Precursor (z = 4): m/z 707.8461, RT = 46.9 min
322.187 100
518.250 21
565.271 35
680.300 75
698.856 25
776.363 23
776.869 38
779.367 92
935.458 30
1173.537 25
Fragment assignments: {"y2": 322.187, "y4": 565.271, "y5": 680.300, "b13²⁺": 776.363, "b13²⁺ isotope": 776.869, "y6": 779.367, "y8": 935.458}
Interpretation: VDNRDFNYKDVANIAGTGVVDQDFR - probable, 90%
PTMs: none
Elemental formula: C122H186N36O42
Theoretical neutral mass: 2827.3525 Da
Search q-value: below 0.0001
Protein match: Beta-barrel porin type 2 (CCNA_00162, A0A0H3C3X1)
Residues: 190-214
Precursor neutral mass: 2827.355 Da

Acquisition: The sample was obtained from Caulobacter vibrioides. Sample details: strain: NA1000 derivative; material: cells; extract: anti-FLAG co-immunoprecipitation after formaldehyde crosslinking. Peptides were produced with trypsin as the protease. Acquired on Q Exactive Plus with HCD.